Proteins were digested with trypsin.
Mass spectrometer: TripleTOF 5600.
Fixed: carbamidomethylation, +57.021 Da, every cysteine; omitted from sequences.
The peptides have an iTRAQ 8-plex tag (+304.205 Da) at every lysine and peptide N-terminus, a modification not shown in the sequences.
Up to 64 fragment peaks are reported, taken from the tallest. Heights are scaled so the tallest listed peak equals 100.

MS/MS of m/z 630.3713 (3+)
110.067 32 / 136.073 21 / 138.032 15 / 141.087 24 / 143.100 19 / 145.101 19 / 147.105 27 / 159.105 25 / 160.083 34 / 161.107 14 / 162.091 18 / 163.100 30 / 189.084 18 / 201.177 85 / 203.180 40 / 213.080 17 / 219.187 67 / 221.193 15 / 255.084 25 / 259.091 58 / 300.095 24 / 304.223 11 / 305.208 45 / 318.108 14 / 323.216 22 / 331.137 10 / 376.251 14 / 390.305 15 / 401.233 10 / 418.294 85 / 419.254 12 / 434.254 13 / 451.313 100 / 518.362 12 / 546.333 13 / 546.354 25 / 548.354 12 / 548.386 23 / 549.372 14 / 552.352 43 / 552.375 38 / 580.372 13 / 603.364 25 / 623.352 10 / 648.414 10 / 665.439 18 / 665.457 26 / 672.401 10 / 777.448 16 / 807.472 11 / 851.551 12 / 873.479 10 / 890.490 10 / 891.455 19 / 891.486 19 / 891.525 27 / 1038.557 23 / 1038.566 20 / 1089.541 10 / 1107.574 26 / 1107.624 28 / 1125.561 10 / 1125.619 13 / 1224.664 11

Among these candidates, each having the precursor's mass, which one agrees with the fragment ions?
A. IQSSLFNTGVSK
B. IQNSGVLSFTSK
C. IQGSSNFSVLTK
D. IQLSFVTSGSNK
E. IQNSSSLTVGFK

Option: C; peptide: IQGSSNFSVLTK. b and y ions matched to peaks: 3 for A, 3 for B, 10 for C, 3 for D and 3 for E.

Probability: 99%
Marked peaks: 451.313 y(1) | 418.294 b(1) | 552.375 y(2) | 665.457 y(3) | 1107.574 b(8)-H2O | 546.354 b(2) | 1038.557 b(7) | 891.486 b(6) | 777.448 b(5) | 390.305 a(1) | 518.362 a(2) | 851.551 y(5) | 1224.664 b(9) | 648.414 y(3)-NH3 | 672.401 b(4)-H2O | 873.479 b(6)-H2O